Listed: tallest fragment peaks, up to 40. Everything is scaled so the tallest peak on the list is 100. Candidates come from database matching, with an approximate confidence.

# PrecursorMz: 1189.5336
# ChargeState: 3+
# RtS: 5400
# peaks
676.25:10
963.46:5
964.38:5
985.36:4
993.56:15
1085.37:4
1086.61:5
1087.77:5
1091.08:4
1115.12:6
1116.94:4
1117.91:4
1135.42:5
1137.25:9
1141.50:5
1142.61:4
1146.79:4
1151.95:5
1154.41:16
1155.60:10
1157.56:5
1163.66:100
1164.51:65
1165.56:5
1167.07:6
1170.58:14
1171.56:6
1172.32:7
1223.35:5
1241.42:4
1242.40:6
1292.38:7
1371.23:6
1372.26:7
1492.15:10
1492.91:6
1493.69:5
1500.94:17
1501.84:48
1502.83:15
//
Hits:
- ILSC(+47.98)TPYSADAAPGWAFDGSSTGQATTANSDTNLK (0.35)
- other (0.65)
Labelled peaks: [(963.46, "y9"), (993.56, "y20 2+"), (1086.61, "y21 2+"), (1135.42, "y11"), (1154.41, "y23-H2O 2+"), (1163.66, "y23 2+"), (1170.58, "b11"), (1171.56, "b11 isotope"), (1241.42, "b12"), (1292.38, "y26 2+"), (1371.23, "y28 2+"), (1492.15, "y30-H2O 2+"), (1500.94, "y30 2+")]

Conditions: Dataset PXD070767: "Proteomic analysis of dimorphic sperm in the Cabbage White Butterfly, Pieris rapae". Sample from Pieris rapae rapae. Conditions of this sample: health: wild-caught adult male. enzyme=trypsin. The peptide ions were fragmented by CID; the mass spectrometer was Orbitrap Fusion Lumos. Fragments were measured at unit resolution, so match them within 0.5 m/z.